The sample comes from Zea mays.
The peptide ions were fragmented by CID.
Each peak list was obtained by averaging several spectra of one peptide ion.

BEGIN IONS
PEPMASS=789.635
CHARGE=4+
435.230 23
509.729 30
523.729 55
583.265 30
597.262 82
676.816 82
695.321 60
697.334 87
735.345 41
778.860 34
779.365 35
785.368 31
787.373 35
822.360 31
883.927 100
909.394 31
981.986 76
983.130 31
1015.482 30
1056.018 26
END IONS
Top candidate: AHSNPLSDSHFPVPISPEEVDLSQHYPR - very likely
Modifications: none | Calculated monoisotopic mass: 3154.5108 Da | Matched intensity: 73% | Cleavages seen: 11 of 27 | Order not shown by the fragments: A1-H2, S3-D8, P12-V13, P14-I15, P17-V20, D21-L22, S23-H25, Y26-R28
What each peak is: y3 = 435.230; b10++ = 523.729; b11++ = 597.262; b13++ = 695.321; y12++ = 735.345; y13++ = 778.860; y13++ iso1 = 779.365; p-NH3++++ = 785.368; y6 = 787.373; b8 = 822.360; y15++ = 883.927; b9 = 909.394; y17++ = 981.986; y26+++ = 983.130; y8 = 1015.482